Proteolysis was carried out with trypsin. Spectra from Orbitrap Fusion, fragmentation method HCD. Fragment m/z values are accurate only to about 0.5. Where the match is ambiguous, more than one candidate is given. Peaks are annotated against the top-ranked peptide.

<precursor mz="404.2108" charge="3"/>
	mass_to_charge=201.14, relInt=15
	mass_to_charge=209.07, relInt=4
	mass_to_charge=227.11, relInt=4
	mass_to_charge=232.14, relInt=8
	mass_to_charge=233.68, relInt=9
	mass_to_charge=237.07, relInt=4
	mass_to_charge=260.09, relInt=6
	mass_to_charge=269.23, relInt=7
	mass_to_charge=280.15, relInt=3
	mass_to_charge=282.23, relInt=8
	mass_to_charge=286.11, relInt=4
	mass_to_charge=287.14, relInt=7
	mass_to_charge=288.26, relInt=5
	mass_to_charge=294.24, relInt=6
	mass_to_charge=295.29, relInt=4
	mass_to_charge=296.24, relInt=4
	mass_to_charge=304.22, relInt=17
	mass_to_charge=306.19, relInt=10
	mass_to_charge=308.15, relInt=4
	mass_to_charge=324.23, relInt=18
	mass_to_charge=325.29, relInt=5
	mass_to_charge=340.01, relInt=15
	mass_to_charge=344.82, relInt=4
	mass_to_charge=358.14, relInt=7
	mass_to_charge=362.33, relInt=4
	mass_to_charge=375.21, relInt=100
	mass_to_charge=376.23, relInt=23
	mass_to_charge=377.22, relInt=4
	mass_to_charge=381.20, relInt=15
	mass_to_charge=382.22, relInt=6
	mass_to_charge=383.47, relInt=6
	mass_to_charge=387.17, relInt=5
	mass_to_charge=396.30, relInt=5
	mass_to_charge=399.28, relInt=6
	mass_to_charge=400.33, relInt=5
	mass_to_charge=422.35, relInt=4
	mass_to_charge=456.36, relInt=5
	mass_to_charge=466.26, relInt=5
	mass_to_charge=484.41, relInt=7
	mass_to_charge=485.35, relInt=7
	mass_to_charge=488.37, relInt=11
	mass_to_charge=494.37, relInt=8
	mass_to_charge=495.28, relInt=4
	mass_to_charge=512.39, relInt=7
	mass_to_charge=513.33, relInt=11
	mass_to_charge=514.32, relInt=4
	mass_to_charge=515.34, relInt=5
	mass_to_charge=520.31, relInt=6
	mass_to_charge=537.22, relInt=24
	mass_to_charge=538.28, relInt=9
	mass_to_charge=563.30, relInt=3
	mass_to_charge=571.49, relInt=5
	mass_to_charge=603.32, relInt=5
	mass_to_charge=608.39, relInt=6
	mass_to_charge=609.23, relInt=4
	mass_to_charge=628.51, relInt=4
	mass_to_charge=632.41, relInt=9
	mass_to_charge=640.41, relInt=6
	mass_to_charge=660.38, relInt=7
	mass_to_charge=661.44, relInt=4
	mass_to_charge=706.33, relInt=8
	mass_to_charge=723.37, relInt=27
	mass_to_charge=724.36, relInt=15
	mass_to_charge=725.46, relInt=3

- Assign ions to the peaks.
  304.22 [y(2)], 375.21 [y(3)], 488.37 [y(4)], 603.32 [y(5)], 324.23 [b(3)], 381.20 [b(4)], 494.37 [b(5)], 608.39 [b(6)], 723.37 [b(7)], 306.19 [b(3)-H2O], 706.33 [b(7)-NH3], 376.23 [y(3) 13C], 724.36 [b(7) 13C]

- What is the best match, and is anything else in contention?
  SVHGLNDIAER
How sure: 0.99

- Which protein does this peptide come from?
  Coatomer subunit alpha-1 (At1g62020, Q94A40), residues 765 to 775; the same sequence is also encoded elsewhere (other genes: 2).